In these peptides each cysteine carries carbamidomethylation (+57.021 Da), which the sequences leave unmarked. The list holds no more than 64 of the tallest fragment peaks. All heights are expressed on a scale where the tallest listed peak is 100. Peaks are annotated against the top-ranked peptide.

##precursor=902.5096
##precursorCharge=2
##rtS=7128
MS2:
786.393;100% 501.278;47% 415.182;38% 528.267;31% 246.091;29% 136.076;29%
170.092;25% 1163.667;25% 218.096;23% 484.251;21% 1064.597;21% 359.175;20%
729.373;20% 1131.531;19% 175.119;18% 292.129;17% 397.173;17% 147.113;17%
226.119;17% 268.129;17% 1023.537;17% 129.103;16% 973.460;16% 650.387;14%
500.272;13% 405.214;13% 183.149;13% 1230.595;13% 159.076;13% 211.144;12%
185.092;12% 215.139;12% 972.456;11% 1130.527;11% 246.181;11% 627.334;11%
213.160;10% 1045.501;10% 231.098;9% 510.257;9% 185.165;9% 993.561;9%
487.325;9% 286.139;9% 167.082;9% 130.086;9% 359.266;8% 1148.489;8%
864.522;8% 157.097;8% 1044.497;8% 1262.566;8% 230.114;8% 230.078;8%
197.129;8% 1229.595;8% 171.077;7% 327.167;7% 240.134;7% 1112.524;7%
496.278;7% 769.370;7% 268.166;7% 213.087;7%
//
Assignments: y(1) = 147.113, y(2) = 246.181, y(3) = 359.266, y(4) = 487.325, y(5) = 650.387, y(7) = 864.522, y(8) = 993.561, y(9) = 1064.597, y(10) = 1163.667, b(2) = 211.144, b(5) = 528.267, y(1)-H2O = 129.103, y(1)-NH3 = 130.086, b(5)-H2O = 510.257, b(10)-H2O = 1023.537, a(2) = 183.149, a(5) = 500.272, int PST-H2O = 268.129, int PST = 286.139, int IYQ = 405.214, int PSTE = 415.182, int PSTEIV = 627.334, imm Y = 136.076
Possible identities: {"IPSTEIVAETIYQIVK": "confident, 99%"}
Error: +0.9 ppm | Matched intensity: 36% | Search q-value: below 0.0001 | From protein: 6-carboxy-5,6,7,8-tetrahydropterin synthase (queD, A0A8S1ID13) | Position in protein: 91-106 | Stretches of unproven order: I1-P2, S3-E5, T10-I11
Another precursor seems to contribute: NMITGAAQMDGGILVVSAADGPMPQTR [z=3] - y(1) = 175.119, b(2) = 246.091, b(3) = 359.175, y(4) = 501.278, y(6) = 729.373, y(7) = 786.393, y(9) = 972.456, y(11) = 1130.527, y(12) = 1229.595

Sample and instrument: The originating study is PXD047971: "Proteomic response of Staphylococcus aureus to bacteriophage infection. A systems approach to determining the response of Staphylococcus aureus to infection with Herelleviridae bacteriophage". Sample: Staphylococcus aureus. The study asks how a phage-resistant clinical Staphylococcus aureus strain of sequence type 239 responds to infection with a Herelleviridae phage. Exponential cultures were either infected with phage vB_SauM-515A1 at MOI 10 or left uninfected for 30 min, in three biological replicates, and analysed by proteomics alongside transcriptomics. Sample details: strain: SA191REV (sequence type 239); material: cells; medium: LB. For digestion, trypsin was used. The mass spectrometer was Q Exactive HF.